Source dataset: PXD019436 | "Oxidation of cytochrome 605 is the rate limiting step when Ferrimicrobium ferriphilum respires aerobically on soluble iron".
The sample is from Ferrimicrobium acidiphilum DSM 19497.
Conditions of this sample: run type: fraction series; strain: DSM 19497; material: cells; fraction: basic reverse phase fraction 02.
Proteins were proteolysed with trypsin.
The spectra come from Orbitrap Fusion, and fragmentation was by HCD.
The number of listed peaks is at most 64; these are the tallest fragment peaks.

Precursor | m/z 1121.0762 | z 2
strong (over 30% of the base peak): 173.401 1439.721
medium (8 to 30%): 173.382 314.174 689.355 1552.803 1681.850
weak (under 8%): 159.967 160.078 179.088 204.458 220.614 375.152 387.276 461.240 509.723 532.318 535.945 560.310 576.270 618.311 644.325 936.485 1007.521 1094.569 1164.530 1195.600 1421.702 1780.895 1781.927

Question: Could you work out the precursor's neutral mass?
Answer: 2240.138 Da = 2 × (m/z − 1.00728).

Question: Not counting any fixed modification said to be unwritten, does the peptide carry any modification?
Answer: Yes, list deamidation on Q3 and deamidation on N17.

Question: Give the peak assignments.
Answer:
- b3, 314.174
- y3, 387.276
- b4, 461.240
- a5, 532.318
- b5, 560.310
- b6, 689.355
- y8, 936.485
- y9, 1007.521
- y10, 1094.569
- y11, 1195.600
- y13-18, 1421.702
- y13, 1439.721
- y14, 1552.803
- y15, 1681.850
- y16, 1780.895

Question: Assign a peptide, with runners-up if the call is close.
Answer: LAQ(deam)FVELPFTSASAEFN(deam)VLR, 95%

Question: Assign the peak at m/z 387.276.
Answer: m/z 387.276 is identified as y3, representing the last 3 residues (VLR), charge 1+.

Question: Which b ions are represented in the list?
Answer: b3, b4, b5 and b6.

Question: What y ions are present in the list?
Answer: y3, y8, y9, y10, y11, y13, y14, y15 and y16.